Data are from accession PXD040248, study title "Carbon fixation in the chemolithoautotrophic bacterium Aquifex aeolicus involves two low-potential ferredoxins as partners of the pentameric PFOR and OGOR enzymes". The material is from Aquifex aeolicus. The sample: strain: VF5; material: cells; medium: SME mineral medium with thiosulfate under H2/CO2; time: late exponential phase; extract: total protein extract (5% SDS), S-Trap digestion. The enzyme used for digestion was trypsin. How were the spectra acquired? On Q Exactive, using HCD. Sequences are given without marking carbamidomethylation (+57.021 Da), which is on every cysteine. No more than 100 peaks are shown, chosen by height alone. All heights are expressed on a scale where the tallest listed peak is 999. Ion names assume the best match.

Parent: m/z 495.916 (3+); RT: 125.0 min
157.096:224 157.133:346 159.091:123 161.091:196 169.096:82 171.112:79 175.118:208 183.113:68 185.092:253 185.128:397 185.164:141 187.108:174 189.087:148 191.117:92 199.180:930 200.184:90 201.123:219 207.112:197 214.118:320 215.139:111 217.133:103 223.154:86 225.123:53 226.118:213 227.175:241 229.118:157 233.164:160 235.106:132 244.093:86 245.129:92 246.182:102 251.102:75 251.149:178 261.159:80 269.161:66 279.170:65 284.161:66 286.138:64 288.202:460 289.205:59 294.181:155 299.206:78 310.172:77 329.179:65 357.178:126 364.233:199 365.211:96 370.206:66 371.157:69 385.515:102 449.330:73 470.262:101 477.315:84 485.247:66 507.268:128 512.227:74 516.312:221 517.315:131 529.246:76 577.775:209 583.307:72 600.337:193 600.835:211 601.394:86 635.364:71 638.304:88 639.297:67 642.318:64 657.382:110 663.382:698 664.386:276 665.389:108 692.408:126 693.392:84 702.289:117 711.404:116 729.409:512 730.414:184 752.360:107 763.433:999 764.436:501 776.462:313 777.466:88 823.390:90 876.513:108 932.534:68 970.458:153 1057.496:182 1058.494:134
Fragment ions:
a2: 157.133
b2: 185.128
y4-18^2+: 245.129
y2-18: 251.149
y2: 269.161
y3: 370.206
y4: 507.268
y9^2+: 529.246
y10^2+: 577.775
y5: 638.304
y6: 752.360
y7: 823.390
y8: 970.458
y9: 1057.496
y9 isotope: 1058.494
Likeliest peptide: IAFPSFANMHTHI (fairly high)
Modifications: none; Chemical formula: C69H100N18O17S; Intensity explained: 15%; Backbone bonds with an ion: 10 of 12; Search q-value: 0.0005; Taxon: Aquifex aeolicus; Termini: one end was not made by the enzyme